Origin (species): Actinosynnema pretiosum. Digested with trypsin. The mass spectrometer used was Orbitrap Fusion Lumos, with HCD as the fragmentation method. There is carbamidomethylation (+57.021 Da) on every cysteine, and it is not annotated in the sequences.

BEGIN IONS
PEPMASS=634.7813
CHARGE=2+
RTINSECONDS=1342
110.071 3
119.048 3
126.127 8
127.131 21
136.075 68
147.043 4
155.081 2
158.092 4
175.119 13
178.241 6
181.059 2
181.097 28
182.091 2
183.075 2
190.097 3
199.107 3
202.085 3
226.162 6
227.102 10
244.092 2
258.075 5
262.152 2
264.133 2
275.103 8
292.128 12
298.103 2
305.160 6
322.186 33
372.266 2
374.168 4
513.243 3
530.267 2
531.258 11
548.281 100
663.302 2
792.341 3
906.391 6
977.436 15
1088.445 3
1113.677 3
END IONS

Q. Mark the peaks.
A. 136.075: immonium Y, 158.092: y1-NH3, 175.119: y1, 199.107: internal-PE-CO, 227.102: internal-PE, 244.092: internal-NE, 264.133: a2, 275.103: b2-NH3, 292.128: b2, 305.160: y2-NH3, 322.186: y2, 374.168: internal-PEF, 530.267: y4-H2O, 531.258: y4-NH3, 548.281: y4, 663.302: y5, 792.341: y6, 906.391: y7, 977.436: y8

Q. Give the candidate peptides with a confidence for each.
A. YQANEDPEFR - 99%

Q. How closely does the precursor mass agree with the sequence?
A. That is an error of +0.9 ppm, since the calculated m/z is 634.7807.

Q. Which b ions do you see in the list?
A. b2.

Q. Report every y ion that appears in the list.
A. y1, y2, y4, y5, y6, y7 and y8.

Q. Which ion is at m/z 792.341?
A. The peak at m/z 792.341 is y6: the last 6 residues (EDPEFR), charge 1+.